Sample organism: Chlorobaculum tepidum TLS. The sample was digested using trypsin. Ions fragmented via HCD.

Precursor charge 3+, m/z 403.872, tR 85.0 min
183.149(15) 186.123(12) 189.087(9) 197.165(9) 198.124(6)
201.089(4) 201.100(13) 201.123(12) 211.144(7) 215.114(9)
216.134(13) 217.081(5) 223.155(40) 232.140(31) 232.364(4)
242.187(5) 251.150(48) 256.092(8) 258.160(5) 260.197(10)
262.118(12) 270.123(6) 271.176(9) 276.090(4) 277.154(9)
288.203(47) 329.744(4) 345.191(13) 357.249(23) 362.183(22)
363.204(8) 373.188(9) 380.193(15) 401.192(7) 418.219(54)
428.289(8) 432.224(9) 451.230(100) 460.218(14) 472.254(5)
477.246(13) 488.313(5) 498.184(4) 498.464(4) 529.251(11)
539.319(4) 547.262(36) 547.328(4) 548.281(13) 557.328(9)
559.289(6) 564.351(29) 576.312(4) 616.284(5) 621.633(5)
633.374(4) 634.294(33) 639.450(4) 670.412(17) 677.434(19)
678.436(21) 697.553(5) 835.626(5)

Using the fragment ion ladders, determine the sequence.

The precursor's neutral mass is 1208.594 Da, given m/z 403.872 and charge 3+.

Series: y; read from: C-terminus; start: water plus a proton (19.018):
y2 232.140: +213.122 = tentatively G + R, or N + V, order unknown
y3 418.219: +186.079 = W
y4 547.262: +129.043 = E
y5 634.294: +87.032 = S
Step from the last y ion to MH+: 575.31 = a gap (residues unknown)

b fragments, read from the N-terminus, starting with one proton (1.007):
b2 216.134: +215.127 = tentatively K + S, order unknown
b3 363.204: +147.070 = F
b4 477.246: +114.042 = N
b5 576.312: +99.066 = V

What the steps support is <gap 215.127>FNVSEW<gap 213.122>; they leave the rest open.

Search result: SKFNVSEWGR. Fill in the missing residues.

215.127 = SK (calculated 215.127)
213.122 = GR (calculated 213.123)
Its calculated mass is 1208.594 Da, and the precursor gives 1208.594.

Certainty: 99%
Peak assignments: y(2) (232.140), y(3) (418.219), y(4) (547.262), y(5) (634.294), b(2) (216.134), b(3) (363.204), b(4) (477.246), b(5) (576.312), y(2)-NH3 (215.114), y(3)-NH3 (401.192), y(3)-NH3^2 (201.100), y(4)-H2O (529.251), y(5)-H2O (616.284), b(2)-H2O (198.124), b(3)-H2O (345.191), b(4)-NH3 (460.218), b(5)-NH3 (559.289)